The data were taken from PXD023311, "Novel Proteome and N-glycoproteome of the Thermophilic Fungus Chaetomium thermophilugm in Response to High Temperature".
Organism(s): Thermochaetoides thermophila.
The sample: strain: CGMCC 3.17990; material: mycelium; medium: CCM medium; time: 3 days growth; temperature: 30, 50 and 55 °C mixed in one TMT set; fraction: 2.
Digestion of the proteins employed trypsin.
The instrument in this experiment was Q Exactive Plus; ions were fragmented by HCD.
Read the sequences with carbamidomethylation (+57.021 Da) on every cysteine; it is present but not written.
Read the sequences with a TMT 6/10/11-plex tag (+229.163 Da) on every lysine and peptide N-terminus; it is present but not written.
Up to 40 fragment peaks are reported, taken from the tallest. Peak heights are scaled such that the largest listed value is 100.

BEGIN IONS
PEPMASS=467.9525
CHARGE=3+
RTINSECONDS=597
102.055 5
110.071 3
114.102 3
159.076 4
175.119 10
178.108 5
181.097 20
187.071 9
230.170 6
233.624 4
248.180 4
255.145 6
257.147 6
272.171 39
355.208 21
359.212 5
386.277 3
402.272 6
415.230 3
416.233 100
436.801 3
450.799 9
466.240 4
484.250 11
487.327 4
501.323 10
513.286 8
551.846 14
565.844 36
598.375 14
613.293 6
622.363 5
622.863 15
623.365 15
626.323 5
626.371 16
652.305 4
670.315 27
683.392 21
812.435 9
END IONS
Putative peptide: KLAETEPR, 0.99
Modified residues: only the fixed ones | Calculated mass: 1400.8393 Da | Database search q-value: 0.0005 | Stretches of unproven order: K1-A3
Labelled peaks: 102.055 Imm-E | 175.119 y1 | 230.170 intact tag | 255.145 y2-17 | 272.171 y2 | 386.277 b3^2+ | 450.799 b4^2+ | 484.250 y4-18 | 501.323 b5^2+ | 565.844 b6^2+ | 613.293 y5-18